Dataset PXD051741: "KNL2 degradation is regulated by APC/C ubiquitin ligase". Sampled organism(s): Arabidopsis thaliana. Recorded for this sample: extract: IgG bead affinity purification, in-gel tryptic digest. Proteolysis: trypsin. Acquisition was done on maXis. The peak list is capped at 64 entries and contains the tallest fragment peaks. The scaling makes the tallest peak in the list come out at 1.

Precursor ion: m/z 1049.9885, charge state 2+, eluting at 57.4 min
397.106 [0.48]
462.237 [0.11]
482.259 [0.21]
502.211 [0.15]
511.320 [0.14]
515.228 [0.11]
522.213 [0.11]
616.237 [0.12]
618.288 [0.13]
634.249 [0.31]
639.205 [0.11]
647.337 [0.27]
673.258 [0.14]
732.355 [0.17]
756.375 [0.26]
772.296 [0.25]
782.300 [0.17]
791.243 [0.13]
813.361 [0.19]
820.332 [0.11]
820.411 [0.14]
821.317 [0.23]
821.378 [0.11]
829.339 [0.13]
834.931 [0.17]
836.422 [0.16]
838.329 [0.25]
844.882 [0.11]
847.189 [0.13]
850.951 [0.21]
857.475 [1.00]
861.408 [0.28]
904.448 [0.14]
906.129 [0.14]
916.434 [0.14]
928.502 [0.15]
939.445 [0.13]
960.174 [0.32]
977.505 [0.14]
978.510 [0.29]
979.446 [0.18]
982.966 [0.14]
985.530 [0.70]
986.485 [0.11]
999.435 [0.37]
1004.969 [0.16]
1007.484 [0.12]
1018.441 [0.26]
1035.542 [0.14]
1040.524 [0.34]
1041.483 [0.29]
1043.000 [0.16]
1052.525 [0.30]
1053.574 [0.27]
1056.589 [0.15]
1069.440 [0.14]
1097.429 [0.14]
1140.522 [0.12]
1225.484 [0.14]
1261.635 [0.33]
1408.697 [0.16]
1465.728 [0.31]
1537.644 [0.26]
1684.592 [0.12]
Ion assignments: y6 = 647.337, y8 +PL = 857.475, y9 +A = 928.502, y10 +G = 985.530, y12 +FE = 1261.635, y13 +F = 1408.697, y14 +G = 1465.728, b5 = 634.249, b7 +GF = 838.329, b5-H2O = 616.237, b6-H2O = 673.258, b7-H2O = 820.332, b7-NH3 = 821.317, b9-NH3 = 1097.429, b11-NH3 = 1225.484, parent-NH3²⁺ = 1041.483
ID: ENENFGFFEGAPLSNADLK
Estimated probability: 90%
Also possible: none
PTMs: none
Formula: C94H135N23O32
Bonds covered: 7 of 18
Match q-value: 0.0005
Precursor neutral mass: 2097.962 Da
Residues whose order the peaks leave open: E1-F5, F8-E9, P12-L13, S14-K19